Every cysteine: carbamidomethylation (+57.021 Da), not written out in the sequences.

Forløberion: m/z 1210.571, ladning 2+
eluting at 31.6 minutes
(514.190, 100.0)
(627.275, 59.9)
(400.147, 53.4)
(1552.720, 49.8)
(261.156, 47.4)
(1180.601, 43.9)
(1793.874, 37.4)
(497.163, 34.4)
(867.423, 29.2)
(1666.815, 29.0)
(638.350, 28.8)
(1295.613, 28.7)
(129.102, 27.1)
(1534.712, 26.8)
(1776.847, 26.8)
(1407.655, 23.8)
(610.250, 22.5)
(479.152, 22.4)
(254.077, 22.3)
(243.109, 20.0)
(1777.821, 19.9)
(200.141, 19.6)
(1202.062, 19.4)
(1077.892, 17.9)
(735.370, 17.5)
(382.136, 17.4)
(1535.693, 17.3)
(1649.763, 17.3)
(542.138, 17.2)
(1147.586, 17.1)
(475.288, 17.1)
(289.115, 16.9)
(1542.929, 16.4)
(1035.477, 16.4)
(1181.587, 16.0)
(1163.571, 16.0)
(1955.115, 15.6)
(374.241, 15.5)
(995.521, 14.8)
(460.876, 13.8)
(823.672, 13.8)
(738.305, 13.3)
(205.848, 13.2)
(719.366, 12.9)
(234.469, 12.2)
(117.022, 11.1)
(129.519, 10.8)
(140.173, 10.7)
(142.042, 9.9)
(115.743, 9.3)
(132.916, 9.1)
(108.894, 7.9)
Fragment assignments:
514.190 → b4+
627.275 → b5+
400.147 → b3+
1552.720 → y13+
261.156 → y2+
1180.601 → y10+
1793.874 → y15+
497.163 → b4-NH3+
867.423 → y7+
638.350 → y5+
1295.613 → y11+
129.102 → y1-H2O+
1534.712 → y13-H2O+
1776.847 → y15-NH3+
610.250 → b5-NH3+
254.077 → b2-H2O+
243.109 → int. NQ
1202.062 → parent-NH3++
735.370 → y6-H2O+
382.136 → b3-H2O+
1649.763 → b14-H2O+
475.288 → y4+
1163.571 → y10-NH3+
374.241 → y3+
995.521 → y8+
738.305 → b6-NH3+
What it could be: {"(+42.01)-DNQNIQIEQDGQKNDYTLNK": 0.60}

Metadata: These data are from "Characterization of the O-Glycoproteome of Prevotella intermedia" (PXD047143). Organism(s): Prevotella intermedia ATCC 25611 = DSM 20706. The sample: strain: ATCC 25611. Digestion was done with trypsin. For these measurements the instrument was Orbitrap Fusion Lumos.